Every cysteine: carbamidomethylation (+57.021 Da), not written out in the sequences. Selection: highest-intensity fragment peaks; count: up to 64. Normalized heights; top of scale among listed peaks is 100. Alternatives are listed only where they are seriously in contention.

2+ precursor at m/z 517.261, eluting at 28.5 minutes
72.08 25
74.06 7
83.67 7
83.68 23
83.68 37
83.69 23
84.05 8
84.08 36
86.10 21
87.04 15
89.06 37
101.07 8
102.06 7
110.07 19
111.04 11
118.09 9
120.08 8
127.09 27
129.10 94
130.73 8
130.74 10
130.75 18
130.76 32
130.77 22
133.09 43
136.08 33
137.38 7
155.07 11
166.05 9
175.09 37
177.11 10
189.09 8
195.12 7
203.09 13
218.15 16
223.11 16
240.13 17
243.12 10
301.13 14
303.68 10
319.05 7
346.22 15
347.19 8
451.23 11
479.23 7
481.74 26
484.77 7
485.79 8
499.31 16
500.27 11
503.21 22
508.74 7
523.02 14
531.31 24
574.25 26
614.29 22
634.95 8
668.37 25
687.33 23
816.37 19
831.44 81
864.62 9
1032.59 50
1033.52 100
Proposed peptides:
* AMYHALEKA - secure, 99%
Molecular formula: C46H72N12O13S
Share of listed intensity explained: 43%
Bonds covered: 7 of 8
Organism: Homo sapiens
Measured neutral mass: 1032.507 Da
Peak assignments: 84.05 imm. E-H2O, 84.08 imm. K-NH3, 86.10 imm. L/I, 102.06 imm. E, 110.07 imm. H, 136.08 imm. Y, 175.09 a2, 203.09 b2, 218.15 y2, 347.19 y3, 451.23 internal-HALE, 481.74 y8++, 503.21 b4, 508.74 parent-NH3++, 531.31 y5, 574.25 b5, 668.37 y6, 687.33 b6, 816.37 b7, 831.44 y7, 1033.52 parent

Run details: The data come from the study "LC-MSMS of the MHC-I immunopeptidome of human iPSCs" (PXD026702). Sample: Homo sapiens. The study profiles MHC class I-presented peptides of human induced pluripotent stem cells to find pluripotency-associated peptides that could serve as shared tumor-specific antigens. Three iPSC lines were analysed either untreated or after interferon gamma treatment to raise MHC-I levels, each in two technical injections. Conditions of this sample: strain: hiPSC22; material: cells; treatment: interferon gamma; dose: 40 ng/mL; time: 72 hours; extract: MHC class I immunoprecipitation (W6/32). Data were acquired on peptides that had not been treated with a protease. Mass spectrometer used: Q Exactive HF.